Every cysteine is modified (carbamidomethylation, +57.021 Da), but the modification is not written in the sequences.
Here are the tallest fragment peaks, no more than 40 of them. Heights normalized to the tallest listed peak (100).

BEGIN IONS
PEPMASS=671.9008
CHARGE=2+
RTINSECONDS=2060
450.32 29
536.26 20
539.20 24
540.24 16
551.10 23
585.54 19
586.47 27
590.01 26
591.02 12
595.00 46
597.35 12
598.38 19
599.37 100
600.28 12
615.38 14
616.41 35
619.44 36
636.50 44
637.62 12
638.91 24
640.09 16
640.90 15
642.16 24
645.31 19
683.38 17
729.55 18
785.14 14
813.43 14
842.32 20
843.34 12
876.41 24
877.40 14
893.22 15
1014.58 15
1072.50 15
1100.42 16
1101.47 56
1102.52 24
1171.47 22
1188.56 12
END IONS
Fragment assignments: {"450.32": "y4", "595.00": "b11 2+", "597.35": "b6-NH3", "598.38": "y5-H2O", "616.41": "y5", "729.55": "y6", "876.41": "b8-NH3", "877.40": "b8-NH3 iso1", "1014.58": "y9", "1072.50": "b10-NH3", "1101.47": "y10", "1102.52": "y10 iso1", "1188.56": "b11"}
Peptide candidates: {"QLSGNNIR[+10.0083]PVVK[+8.0142]": "very high, 99%"}
Formula: C45[13C]12H101N13[15N]6O17 | Mass error: +1.7 ppm | Share of listed intensity explained: 34% | Bonds covered: 6 of 11 | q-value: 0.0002

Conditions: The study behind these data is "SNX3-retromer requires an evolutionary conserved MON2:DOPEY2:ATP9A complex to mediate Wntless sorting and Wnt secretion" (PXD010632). Sample organism: Homo sapiens. Experimental condition: strain: RPE-1; material: cell lysate; extract: GFP nanotrap immunoprecipitation; silac channels: GFP (light), GFP-SNX3 (medium), GFP-SNX12 (heavy). The protein sample was treated with trypsin for digestion. Note that the data were acquired on LTQ Orbitrap Velos with CID fragmentation. Fragment m/z values are accurate only to about 0.5.